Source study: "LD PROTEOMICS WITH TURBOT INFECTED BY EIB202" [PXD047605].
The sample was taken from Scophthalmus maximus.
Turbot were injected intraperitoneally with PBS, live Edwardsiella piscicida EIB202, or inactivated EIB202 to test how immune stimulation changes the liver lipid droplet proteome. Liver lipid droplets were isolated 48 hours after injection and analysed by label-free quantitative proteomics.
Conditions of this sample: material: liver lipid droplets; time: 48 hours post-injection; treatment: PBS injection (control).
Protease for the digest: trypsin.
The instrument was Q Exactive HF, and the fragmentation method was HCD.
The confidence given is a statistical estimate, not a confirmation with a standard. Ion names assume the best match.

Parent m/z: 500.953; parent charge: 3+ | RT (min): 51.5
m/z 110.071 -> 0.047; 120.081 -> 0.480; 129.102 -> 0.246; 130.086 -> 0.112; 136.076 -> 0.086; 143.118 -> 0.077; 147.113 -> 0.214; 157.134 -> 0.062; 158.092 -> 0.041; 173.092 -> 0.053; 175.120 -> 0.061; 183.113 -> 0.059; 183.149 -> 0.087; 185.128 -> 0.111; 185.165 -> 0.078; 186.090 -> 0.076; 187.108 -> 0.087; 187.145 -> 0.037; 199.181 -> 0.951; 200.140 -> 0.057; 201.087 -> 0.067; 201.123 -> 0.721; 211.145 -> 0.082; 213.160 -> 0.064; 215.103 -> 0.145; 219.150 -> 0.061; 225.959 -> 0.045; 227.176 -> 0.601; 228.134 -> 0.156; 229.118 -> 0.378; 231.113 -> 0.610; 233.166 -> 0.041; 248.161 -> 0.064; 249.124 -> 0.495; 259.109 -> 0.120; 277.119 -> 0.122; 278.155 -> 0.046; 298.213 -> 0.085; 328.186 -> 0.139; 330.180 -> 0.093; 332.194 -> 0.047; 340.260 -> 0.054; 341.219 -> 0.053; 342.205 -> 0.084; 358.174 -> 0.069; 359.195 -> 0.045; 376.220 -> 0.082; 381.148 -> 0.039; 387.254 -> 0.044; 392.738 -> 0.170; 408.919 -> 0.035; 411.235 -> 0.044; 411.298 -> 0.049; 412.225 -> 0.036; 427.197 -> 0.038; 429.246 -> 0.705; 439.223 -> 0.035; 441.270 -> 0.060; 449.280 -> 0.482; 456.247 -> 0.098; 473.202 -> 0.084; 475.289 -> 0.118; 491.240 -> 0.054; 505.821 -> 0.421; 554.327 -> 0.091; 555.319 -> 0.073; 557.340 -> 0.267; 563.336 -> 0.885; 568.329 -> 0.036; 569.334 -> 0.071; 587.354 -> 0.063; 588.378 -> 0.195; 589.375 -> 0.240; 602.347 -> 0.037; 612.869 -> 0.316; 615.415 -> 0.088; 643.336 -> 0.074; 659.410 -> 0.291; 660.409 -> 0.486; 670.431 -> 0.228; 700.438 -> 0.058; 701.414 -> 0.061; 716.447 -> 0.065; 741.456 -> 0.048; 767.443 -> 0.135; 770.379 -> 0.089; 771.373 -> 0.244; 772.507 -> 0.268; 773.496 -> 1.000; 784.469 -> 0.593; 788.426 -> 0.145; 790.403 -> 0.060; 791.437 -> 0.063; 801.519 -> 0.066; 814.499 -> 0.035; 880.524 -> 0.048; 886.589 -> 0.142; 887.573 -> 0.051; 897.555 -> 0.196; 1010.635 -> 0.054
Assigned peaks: y1 +K 147.11, y3 +GQ 332.19, y4 +P 429.25, y5 +K 557.34, y6 +L 670.43, y7 +N 784.47, y7^2 392.74, y8 +L 897.56, y8^2 449.28, y9 +L 1010.64, y9^2 505.82, y10^2 +D 563.34, y11^2 +V 612.87, b2 +EF 277.12, y1-H2O 129.10, y1-NH3 130.09, y4-H2O 411.24, y7-NH3 767.44, y8-NH3 880.52, y10-H2O^2 554.33, b2-H2O 259.11, b3-H2O 358.17, b4-H2O 473.20, a2 249.12, internal VDL 328.19, internal LLN 341.22, internal DLL 342.21, internal VDLL 441.27, internal DLLN 456.25, immonium F 120.08
First choice: EFVDLLNLKPGQK, secure
Mods: none
Chemical formula: C69H113N17O20
Intensity explained: 42%
Bond coverage: 10 of 12
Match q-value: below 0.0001
Precursor neutral mass: 1499.837 Da
Order taken from the database: E1-F2, G11-Q12
Likely also present: LLLALVQTK, 2+, precursor 499.83. Ions: b2 227.18, y2 248.16, b3 340.26, y3 376.22, b4 411.30, y4 475.29, y6 659.41